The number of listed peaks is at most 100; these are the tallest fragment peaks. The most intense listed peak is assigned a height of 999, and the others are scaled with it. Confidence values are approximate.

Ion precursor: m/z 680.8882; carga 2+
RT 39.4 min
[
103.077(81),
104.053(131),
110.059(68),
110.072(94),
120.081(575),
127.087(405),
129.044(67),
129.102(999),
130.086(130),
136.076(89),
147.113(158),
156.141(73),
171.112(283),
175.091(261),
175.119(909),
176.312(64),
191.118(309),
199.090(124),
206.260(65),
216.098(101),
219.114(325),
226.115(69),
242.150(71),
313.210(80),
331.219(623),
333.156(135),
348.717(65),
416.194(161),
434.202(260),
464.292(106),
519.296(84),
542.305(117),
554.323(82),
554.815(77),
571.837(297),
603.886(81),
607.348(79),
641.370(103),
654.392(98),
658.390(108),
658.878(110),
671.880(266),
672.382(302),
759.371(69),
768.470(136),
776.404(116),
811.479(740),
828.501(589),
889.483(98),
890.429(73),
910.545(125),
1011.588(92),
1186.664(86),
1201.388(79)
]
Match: FANTVGLVVERR 0.99
Modified residues: none
Matched intensity: 62%
Backbone bonds with an ion: 8 of 11
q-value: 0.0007
Species: Homo sapiens
Precursor neutral mass: 1359.762 Da
Fragment annotation:
m/z 175.119: y1
m/z 811.479: y7-NH3
m/z 331.219: y2
m/z 828.501: y7
m/z 120.081: imm(F)
m/z 219.114: b2
m/z 191.118: a2
m/z 672.382: p-NH3^2+
m/z 571.837: y10^2+
m/z 171.112: int(GL)
m/z 671.880: p-H2O^2+
m/z 434.202: b4
m/z 416.194: b4-H2O
m/z 333.156: b3
m/z 910.545: y8-NH3
m/z 542.305: y4-NH3
m/z 658.390: y5
m/z 464.292: y8^2+
m/z 641.370: y5-NH3
m/z 216.098: int(NT)
m/z 1011.588: y9-NH3
m/z 1186.664: b11
m/z 313.210: y2-H2O
m/z 607.348: y11^2+

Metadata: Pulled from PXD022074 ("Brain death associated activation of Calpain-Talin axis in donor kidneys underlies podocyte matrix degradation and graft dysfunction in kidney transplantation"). The sample was prepared from Homo sapiens. The sample: run type: fraction series; material: kidney cortex biopsy, pooled; fraction: gel slice 17. The proteins were cleaved with trypsin. Instrument of acquisition: Q Exactive HF.